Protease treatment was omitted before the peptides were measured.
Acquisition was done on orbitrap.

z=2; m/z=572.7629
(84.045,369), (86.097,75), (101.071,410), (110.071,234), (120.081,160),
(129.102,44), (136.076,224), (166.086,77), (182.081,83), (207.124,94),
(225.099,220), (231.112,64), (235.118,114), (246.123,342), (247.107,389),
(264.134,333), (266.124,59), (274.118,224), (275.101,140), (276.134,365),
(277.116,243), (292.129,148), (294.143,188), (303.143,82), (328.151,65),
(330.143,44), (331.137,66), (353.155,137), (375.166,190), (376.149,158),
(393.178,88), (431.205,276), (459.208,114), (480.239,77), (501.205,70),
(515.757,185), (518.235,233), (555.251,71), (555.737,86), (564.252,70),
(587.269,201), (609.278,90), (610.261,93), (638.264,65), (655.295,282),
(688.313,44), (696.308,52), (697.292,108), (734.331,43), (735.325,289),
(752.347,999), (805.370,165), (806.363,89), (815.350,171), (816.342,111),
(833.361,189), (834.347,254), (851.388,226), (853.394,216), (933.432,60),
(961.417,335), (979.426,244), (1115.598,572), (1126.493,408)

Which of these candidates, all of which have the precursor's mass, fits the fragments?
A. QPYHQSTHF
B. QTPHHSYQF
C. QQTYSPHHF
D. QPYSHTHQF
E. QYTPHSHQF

Option: E; peptide: QYTPHSHQF. Match counts for b and y ions: 3 for A, 5 for B, 3 for C, 5 for D and 12 for E.

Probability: 99%
Interpreted peaks: imm Q-NH3 = 84.045, a1 = 101.071, imm H = 110.071, imm F = 120.081, imm Y = 136.076, y1 = 166.086, internal PH-CO = 207.124, internal HS = 225.099, internal PH = 235.118, a2 = 264.134, internal HQ = 266.124, b2-H2O = 274.118, b2-NH3 = 275.101, y2-H2O = 276.134, y2-NH3 = 277.116, b2 = 292.129, y2 = 294.143, y5^2 = 328.151, internal SHQ = 353.155, b3-H2O = 375.166, b3-NH3 = 376.149, b3 = 393.178, y3 = 431.205, internal PHSH = 459.208, y4-NH3 = 501.205, y4 = 518.235, parent-NH3^2 = 564.252, internal PHSHQ = 587.269, b5-H2O = 609.278, b5-NH3 = 610.261, y5-NH3 = 638.264, y5 = 655.295, b6-H2O = 696.308, b6-NH3 = 697.292, y6-H2O = 734.331, y6-NH3 = 735.325, y6 = 752.347, b7-H2O = 833.361, b7-NH3 = 834.347, b7 = 851.388, y7 = 853.394, b8-H2O = 961.417, b8 = 979.426